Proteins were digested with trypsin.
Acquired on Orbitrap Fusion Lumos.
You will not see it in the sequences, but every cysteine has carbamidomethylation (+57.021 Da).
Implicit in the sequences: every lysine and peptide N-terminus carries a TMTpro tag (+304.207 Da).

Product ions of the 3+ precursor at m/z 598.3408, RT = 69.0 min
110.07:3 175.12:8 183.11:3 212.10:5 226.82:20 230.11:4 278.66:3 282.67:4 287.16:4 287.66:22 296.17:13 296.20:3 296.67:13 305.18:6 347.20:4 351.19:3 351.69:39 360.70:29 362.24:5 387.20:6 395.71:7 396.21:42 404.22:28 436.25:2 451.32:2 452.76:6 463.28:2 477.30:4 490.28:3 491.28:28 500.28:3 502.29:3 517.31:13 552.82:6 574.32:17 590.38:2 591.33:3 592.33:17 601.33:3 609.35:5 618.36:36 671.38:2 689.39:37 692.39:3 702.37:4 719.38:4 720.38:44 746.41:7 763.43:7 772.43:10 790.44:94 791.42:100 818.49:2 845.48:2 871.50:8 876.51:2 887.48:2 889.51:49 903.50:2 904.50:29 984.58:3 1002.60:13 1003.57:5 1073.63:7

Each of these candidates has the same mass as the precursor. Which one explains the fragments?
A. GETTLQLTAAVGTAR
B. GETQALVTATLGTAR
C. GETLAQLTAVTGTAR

(B)

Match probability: 0.99
Peak annotations: 175.12 y1, 212.10 int. TQ-H2O, 230.11 int. TQ, 347.20 y3, 362.24 b1, 387.20 y4-NH3, 404.22 y4, 436.25 y9-H2O^2+, 463.28 a2, 491.28 b2, 500.28 y5-NH3, 517.31 y5, 574.32 b3-H2O, 592.33 b3, 601.33 y6-NH3, 618.36 y6, 671.38 y7-H2O, 689.39 y7, 692.39 a4, 702.37 b4-H2O, 720.38 b4, 763.43 a5, 772.43 y8-H2O, 790.44 y8, 791.42 b5, 871.50 y9-H2O, 876.51 a6, 887.48 b6-NH3, 889.51 y9, 904.50 b6, 984.58 y10-H2O, 1002.60 y10, 1003.57 b7, 1073.63 y11